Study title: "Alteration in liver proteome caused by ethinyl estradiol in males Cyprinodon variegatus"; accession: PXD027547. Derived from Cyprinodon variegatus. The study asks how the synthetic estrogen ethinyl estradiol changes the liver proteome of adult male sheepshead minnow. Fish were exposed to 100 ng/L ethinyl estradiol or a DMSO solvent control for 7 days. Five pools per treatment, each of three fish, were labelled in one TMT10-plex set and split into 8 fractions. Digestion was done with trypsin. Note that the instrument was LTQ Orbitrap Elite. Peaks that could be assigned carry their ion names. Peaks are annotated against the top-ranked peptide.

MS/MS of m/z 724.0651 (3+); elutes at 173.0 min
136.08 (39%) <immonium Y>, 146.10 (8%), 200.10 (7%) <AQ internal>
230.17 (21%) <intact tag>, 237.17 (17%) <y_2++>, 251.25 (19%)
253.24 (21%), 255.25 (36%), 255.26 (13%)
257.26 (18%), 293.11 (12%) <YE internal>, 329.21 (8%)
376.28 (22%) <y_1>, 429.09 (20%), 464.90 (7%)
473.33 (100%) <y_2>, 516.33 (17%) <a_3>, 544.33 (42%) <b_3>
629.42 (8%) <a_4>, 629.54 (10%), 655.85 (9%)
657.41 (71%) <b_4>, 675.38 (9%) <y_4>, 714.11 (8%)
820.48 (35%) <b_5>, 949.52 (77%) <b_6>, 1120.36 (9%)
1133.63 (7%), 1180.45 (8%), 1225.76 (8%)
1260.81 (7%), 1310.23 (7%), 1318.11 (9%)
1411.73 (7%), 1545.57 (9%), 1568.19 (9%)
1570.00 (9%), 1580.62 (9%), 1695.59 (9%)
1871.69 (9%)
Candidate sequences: {"[TMT6plex]-TNVLYELAQYASDPK[TMT6plex]": "99%"}
Chemical formula: C93[13C]8H158N20[15N]2O30
Calculated mass: 2169.1723 Da
Precursor mass error: +0.5 ppm
Explained intensity: 62%
Bond coverage: 7 of 14
Protein's organism: Cyprinodon variegatus
Measured neutral mass: 2169.173 Da
Residues whose order the peaks leave open: T1-V3, L7-A11, S12-D13